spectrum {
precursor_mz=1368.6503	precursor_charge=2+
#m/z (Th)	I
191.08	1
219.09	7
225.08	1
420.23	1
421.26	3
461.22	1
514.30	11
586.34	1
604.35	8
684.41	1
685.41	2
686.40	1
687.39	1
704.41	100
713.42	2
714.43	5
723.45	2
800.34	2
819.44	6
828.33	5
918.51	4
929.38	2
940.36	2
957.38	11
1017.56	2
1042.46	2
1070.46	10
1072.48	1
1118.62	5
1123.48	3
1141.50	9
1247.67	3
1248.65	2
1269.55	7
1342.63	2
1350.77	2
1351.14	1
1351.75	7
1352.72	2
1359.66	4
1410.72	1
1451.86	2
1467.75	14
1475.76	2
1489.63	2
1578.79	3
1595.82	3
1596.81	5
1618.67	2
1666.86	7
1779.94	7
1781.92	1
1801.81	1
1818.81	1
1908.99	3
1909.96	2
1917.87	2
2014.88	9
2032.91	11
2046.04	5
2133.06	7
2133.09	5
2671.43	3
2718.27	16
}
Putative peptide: C(+57.02)GTGLSDHELAQGYETVVDPSVFVR - high
Elemental formula: C118H182N32O41S | Calculated mass: 2735.2861 Da | Matched intensity: 72% | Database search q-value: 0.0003 | Organism: Streptomyces rimosus | Precursor neutral mass: 2735.286 Da | Order not fixed by the main ion series: C1-D7, P20-V22, F23-R25
Fragment assignments: y6 (704.41), y13 (1467.75), b9 (957.38), b19 (2032.91), b10 (1070.46), b19-H2O (2014.88), b11 (1141.50), y16 (1779.94), y15 (1666.86), b12 (1269.55), y7 (819.44), b8 (828.33), y18 (2046.04), y10 (1118.62), y14 13C (1596.81), y8 (918.51), precursor-H2O++ (1359.66), y14 (1595.82), b11-H2O (1123.48), y17 (1908.99), y11 (1247.67), y14-NH3 (1578.79), y3 (421.26), a9 (929.38), a8 (800.34), a10 (1042.46), b18 (1917.87), b15 (1618.67), y9 (1017.56), b14 (1489.63), b17 (1818.81), y12 (1410.72), y6-NH3 (687.39), y6-H2O (686.40)

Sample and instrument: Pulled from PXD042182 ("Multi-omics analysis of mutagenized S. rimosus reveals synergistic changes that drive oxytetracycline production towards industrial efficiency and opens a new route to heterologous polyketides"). Derived from Streptomyces rimosus subsp. rimosus. Conditions of this sample: material: cells. Proteins were proteolysed with trypsin. MS instrument: Q Exactive HF. Fragments with a clear isotope pattern were recalculated as singly charged ions.